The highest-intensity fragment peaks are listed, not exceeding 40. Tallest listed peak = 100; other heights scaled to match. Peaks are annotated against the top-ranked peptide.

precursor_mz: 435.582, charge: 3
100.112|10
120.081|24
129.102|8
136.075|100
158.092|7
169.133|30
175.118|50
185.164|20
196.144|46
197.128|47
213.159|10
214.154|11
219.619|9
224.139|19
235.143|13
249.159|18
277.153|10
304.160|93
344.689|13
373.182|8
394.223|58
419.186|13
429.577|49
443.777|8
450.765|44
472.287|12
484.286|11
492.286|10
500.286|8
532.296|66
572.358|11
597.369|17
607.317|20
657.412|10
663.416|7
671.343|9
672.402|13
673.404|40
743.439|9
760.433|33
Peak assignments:
ion	m/z
y1 +R	175.118
y2 +E	304.160
y3 +N(+0.98)	419.186
y5^2 +IR	344.689
y6^2 +V	394.223
y7^2 +L	450.765
y8^2 +Y	532.296
b7^2	443.777
y1-NH3	158.092
y5-NH3	671.343
b2-H2O	224.139
b4-H2O	500.286
b8-H2O^2	492.286
a2	214.154
prec-H2O^3	429.577
int LV-CO	185.164
int LV	213.159
int LY-CO	249.159
int LY	277.153
int VIRN(+0.98)	484.286
Imm-Y	136.075
Call: QLYLVIRN(+0.98)ER, confident, 99%
Molecular formula: C58H97N17O17
Share of listed intensity explained: 63%
Cleavages seen: 7 of 9
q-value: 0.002
Order not shown by the fragments: Q1-L2, I6-R7

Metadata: The proteins were cleaved with trypsin.